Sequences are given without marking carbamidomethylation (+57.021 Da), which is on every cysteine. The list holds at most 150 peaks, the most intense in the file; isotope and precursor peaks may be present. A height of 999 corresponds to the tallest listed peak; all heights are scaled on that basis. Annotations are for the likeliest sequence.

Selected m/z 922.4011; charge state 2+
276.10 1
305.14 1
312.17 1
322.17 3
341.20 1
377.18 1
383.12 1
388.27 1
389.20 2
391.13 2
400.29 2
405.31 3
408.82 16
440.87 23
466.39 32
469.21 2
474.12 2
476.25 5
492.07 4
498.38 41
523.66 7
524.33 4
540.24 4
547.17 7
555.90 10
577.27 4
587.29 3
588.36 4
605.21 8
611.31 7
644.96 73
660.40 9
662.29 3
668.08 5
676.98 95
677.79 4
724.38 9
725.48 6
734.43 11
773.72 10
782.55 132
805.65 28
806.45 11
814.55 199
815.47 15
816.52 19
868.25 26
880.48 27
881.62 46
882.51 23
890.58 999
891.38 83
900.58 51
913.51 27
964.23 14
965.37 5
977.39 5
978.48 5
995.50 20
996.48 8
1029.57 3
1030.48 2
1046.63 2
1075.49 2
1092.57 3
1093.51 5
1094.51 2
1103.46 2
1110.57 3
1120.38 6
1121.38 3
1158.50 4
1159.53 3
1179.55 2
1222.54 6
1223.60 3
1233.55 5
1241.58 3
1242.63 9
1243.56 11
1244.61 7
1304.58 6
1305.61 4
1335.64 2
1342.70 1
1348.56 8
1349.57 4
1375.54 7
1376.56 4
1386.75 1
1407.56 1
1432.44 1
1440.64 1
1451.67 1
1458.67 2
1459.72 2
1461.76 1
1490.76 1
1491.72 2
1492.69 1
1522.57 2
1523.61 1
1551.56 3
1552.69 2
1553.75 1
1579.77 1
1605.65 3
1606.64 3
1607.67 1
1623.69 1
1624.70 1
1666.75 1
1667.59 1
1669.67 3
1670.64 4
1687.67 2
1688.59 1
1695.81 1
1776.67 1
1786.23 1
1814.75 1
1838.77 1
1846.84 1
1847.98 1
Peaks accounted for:
y7+	880.48
y7++	440.87
y8++	498.38
y11++	676.98
y13++	814.55
y13-H2O++	805.65
prec-H2O++	913.51
Proposed peptide: TDCDIEDDRLAAM(ox)FR
How sure: 0.90
Molecular formula: C74H118N22O29S2 | Calculated mass: 1842.7876 Da | Precursor mass error: -0.0 ppm | Bonds covered: 4 of 14 | From protein: Acetyl-CoA carboxylase 1 (ACACA, Q13085) | Location: 1295-1309 | Organism: Homo sapiens | Observed mass: 1842.788 Da | Order not shown by the fragments: T1-D2, C3-D4, I5-D7, R9-R15

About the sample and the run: The analysed material came from Homo sapiens. The study searches for cellular proteins that bind the interferon-induced antiviral protein MX2 in human 293T cells. Tagged MX2, MX1, the MX2 R11-13A mutant, GFP or GFP fused to the MX2 amino-terminal domain, or empty vector were over-expressed in cells labelled by 3-plex SILAC, affinity purified, pooled and compared by binding protein ratios. SILAC-labelled 293T cells transfected with tagged constructs; streptavidin affinity purification; pooled samples on SDS-PAGE, in-gel trypsin digestion; nanoLC C18 reversed phase, Orbitrap Velos Pro, data-dependent Top20 CID. Proteolytic enzyme: trypsin. Measured on LTQ Orbitrap Velos. The fragment scans are low resolution (about ±0.5 m/z).